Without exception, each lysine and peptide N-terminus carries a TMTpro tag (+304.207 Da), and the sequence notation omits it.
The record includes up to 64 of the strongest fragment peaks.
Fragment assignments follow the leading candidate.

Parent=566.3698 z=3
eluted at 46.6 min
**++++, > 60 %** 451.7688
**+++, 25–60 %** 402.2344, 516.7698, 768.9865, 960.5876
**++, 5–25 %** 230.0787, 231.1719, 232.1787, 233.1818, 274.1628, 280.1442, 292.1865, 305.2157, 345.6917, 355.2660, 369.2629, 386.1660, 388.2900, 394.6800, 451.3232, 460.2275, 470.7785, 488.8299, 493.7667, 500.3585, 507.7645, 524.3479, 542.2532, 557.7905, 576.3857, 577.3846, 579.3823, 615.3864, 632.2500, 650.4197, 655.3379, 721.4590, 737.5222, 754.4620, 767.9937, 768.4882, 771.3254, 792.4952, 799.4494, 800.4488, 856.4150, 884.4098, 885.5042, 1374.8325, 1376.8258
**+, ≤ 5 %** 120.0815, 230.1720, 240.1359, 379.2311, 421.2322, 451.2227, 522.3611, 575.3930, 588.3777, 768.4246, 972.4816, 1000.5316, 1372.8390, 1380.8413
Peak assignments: 451.3232 y1 +K; 522.3611 y2 +A; 579.3823 y3 +G; 650.4197 y4 +A; 721.4590 y5 +A; 792.4952 y6 +A; 960.5876 y8 +PA; 737.5222 b1 +K; 369.2629 b1^2+; 488.8299 b4^2+ +PAA; 524.3479 b5^2+ +A; 588.3777 b7^2+ +AG; 615.3864 b8-NH3^2+; 305.2157 whole tag
Sequence: KPAAAAGAK [99%]
Modifications: only the fixed ones | Molecular formula: C58[13C]21H136N14[15N]6O19 | Monoisotopic mass: 1696.0817 Da | Bond coverage: 7 of 8 | Residues whose order the peaks leave open: P2-A3

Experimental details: The origin of the sample is Mus musculus. Sample details: run type: fraction series; material: hippocampus; fraction: 14. The digest was prepared with trypsin. Acquired on Orbitrap Exploris 480 with HCD.